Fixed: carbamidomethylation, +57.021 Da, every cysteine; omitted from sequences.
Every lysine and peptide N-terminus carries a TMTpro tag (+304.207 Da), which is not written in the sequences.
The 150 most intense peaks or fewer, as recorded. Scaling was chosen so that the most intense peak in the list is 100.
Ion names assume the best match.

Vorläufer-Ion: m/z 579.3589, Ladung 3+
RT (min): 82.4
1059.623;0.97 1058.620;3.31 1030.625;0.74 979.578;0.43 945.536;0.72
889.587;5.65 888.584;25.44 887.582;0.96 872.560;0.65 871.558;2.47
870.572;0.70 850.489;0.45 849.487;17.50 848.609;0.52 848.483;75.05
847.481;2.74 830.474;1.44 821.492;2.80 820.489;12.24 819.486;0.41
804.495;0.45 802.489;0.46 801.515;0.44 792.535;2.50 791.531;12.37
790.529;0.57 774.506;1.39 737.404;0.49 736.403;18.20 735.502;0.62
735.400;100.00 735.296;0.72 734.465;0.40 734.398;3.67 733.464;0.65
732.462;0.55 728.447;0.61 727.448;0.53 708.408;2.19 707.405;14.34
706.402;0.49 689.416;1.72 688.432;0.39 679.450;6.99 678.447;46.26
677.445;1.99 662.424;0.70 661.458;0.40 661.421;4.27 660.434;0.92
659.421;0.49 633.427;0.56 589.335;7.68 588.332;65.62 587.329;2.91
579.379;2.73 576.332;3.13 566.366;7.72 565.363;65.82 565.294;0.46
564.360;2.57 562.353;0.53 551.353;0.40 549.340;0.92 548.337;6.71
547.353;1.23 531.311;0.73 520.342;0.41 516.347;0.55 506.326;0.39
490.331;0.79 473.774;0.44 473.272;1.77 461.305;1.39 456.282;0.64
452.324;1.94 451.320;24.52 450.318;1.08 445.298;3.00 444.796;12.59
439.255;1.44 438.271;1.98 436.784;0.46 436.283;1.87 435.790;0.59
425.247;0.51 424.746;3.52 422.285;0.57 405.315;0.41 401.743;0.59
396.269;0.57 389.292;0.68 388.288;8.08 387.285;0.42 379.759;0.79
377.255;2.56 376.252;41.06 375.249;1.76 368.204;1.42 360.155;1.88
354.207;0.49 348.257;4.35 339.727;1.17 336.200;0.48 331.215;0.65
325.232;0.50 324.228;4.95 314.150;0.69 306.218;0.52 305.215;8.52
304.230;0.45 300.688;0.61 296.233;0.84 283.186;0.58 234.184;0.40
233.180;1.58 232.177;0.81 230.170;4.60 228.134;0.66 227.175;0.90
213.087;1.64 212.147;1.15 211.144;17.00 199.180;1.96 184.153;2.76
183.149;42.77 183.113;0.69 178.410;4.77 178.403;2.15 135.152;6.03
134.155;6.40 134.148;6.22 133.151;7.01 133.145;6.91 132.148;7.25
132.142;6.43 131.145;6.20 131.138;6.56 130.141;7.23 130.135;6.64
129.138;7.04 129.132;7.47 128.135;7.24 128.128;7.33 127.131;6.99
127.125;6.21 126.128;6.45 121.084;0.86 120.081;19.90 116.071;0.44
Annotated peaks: y1 +K = 451.320, y2 +N = 565.363, y2^2 = 283.186, y3 +L = 678.447, y3^2 = 339.727, y4 +L = 791.531, y4^2 = 396.269, y5 +P = 888.584, y5^2 = 444.796, b1 +A = 376.252, b3 +PD = 588.332, b4 +F = 735.400, b5 +L = 848.483, b6 +P = 945.536, b7 +L = 1058.620, y2-H2O = 547.353, y2-NH3 = 548.337, y3-H2O = 660.434, y3-NH3 = 661.421, y3-NH3^2 = 331.215, y4-NH3 = 774.506, y5-NH3 = 871.558, y5-NH3^2 = 436.283, b5-H2O = 830.474, a1 = 348.257, a4 = 707.405, a5 = 820.489, a7 = 1030.625, internal LP-CO = 183.149, internal LL-CO = 199.180, internal LP = 211.144, internal PD = 213.087, internal LL = 227.175, internal LN = 228.134, internal LPL = 324.228, internal PDF = 360.155, internal PLLN = 438.271, imm F = 120.081, whole tag = 305.215, reporter = 126.128, reporter = 127.125, reporter = 127.131, reporter = 128.128, reporter = 128.135, reporter = 129.132, reporter = 129.138, reporter = 130.135, reporter = 130.141, reporter = 131.138, reporter = 131.145, reporter = 132.142, reporter = 132.148, reporter = 133.145, reporter = 133.151, reporter = 134.148, reporter = 134.155, reporter = 135.152, imm F 13C = 121.084, internal LP-CO 13C = 184.153, internal LP 13C = 212.147, whole tag 13C = 306.218, internal LPL 13C = 325.232, b1 13C = 377.255, y5-NH3^2 13C = 436.784, y5^2 13C = 445.298, y1 13C = 452.324, y2-NH3 13C = 549.340, y2 13C = 566.366, b3 13C = 589.335, y3-NH3 13C = 662.424, y3 13C = 679.450, a4 13C = 708.408, b4 13C = 736.403, b4 13C2 = 737.404, y4 13C = 792.535, a5 13C = 821.492, b5 13C = 849.487, b5 13C2 = 850.489, y5-NH3 13C = 872.560, y5 13C = 889.587, b7 13C = 1059.623
Assignment: APDFLPLLNK
ID confidence: near certain
Calculated mass: 1735.0529 Da | Precursor error: +1.1 ppm | Organism: Homo sapiens

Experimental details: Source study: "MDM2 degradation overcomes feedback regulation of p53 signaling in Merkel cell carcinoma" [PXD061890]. The biological source of the sample is Homo sapiens. The sample was digested using trypsin. Tandem mass spectra were obtained on Orbitrap Fusion Lumos by means of HCD fragmentation.